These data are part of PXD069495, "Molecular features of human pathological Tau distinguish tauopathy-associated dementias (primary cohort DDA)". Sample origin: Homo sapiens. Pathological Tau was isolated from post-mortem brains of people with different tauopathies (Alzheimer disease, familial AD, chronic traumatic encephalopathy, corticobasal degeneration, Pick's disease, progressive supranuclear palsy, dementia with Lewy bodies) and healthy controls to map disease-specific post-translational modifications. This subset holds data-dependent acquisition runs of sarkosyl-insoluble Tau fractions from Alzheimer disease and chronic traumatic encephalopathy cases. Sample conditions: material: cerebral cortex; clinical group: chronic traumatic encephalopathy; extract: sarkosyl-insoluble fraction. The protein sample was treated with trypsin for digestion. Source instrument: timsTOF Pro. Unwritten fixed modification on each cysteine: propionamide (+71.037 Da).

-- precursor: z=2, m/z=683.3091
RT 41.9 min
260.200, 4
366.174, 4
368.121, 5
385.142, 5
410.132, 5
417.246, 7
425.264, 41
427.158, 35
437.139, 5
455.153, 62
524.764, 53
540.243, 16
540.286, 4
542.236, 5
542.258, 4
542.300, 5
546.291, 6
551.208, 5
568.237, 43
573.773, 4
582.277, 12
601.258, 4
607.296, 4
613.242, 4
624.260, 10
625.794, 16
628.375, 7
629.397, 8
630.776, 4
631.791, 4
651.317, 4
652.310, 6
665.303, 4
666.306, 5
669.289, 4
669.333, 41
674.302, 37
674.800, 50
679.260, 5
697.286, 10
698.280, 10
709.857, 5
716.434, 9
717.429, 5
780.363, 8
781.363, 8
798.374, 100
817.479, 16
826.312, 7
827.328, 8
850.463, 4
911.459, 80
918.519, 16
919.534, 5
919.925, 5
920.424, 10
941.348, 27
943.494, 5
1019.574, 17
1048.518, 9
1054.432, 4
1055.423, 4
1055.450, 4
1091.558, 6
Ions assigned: 425.26 y3, 427.16 a4, 437.14 b4-H2O, 455.15 b4, 524.76 y8++, 540.24 a5, 540.29 y4, 568.24 b5, 582.28 y9++, 625.79 y10++, 651.32 y5-H2O, 652.31 y5-NH3, 669.29 a6, 669.33 y5, 674.30 prec-H2O++, 674.80 prec-NH3++, 697.29 b6, 780.36 y6-H2O, 781.36 y6-H2O isotope, 798.37 y6, 911.46 y7, 941.35 b8, 1048.52 y8, 1054.43 b9
Proposed peptides:
1. DSDHLEEDIHR (very strong, 99%)
Modified residues: none; Molecular formula: C55H84N18O23; Backbone bonds with an ion: 9 of 10; Protein match: Neurofilament medium polypeptide (NEFM, P07197); Location: 174-184; Neutral mass: 1364.604 Da